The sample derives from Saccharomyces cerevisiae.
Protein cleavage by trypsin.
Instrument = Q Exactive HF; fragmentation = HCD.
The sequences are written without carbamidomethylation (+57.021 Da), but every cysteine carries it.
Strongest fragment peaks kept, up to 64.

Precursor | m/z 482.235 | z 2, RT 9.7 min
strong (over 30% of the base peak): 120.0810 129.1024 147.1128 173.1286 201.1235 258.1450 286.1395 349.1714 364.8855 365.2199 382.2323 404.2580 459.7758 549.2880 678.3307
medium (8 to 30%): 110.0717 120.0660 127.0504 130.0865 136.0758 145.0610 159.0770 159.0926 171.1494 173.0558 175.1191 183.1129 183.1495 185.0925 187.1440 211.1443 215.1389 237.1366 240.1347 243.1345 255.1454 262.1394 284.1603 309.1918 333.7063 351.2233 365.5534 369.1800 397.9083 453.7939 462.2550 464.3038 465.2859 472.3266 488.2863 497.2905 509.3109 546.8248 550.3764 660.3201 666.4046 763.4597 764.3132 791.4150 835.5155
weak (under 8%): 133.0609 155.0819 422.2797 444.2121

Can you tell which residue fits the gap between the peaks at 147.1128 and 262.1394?
The residue matching the gap of 115.0266 is aspartate (D), residue mass 115.0269.

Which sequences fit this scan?
GDIESISDK [almost certain]

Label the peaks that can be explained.
147.1128: y1 +K | 262.1394: y2 +D | 349.1714: y3 +S | 462.2550: y4 +I | 549.2880: y5 +S | 678.3307: y6 +E | 791.4150: y7 +I | 173.0558: b2 +GD | 286.1395: b3 +I | 129.1024: y1-H2O | 130.0865: y1-NH3 | 660.3201: y6-H2O | 145.0610: a2 | 258.1450: a3